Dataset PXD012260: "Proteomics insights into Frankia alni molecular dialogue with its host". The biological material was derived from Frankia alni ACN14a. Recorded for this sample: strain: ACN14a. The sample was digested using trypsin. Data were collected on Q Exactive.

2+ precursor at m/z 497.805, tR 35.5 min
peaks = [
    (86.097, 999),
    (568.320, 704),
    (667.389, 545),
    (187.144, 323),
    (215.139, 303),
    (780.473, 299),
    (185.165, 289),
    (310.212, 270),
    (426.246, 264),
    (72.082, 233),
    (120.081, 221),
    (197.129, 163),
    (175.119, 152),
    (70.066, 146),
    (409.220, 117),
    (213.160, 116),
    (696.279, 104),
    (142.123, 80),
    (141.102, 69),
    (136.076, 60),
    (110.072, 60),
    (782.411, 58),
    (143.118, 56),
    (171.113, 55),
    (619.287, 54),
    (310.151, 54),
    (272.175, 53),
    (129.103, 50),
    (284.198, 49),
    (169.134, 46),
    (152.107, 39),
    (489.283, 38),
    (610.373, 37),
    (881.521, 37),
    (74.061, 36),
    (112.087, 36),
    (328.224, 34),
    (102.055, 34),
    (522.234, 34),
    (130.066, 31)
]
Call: LTIVAAPGPR (99%)
PTMs: none
Calculated mass: 993.5971 Da
Explained intensity: 83%
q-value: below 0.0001
Taxon: Frankia alni
Stretches of unproven order: P7-G8
Labelled peaks:
mz,ion
175.119,y1
272.175,y2
426.246,y4
568.320,y6
667.389,y7
780.473,y8
881.521,y9
215.139,b2
328.224,b3
409.220,y4-NH3
197.129,b2-H2O
310.212,b3-H2O
187.144,a2
143.118,internal-VA-CO
171.113,internal-VA
185.165,internal-IV-CO
213.160,internal-IV
284.198,internal-IVA
70.066,immonium P
72.082,immonium V
74.061,immonium T
86.097,immonium L/I
112.087,immonium R-NH3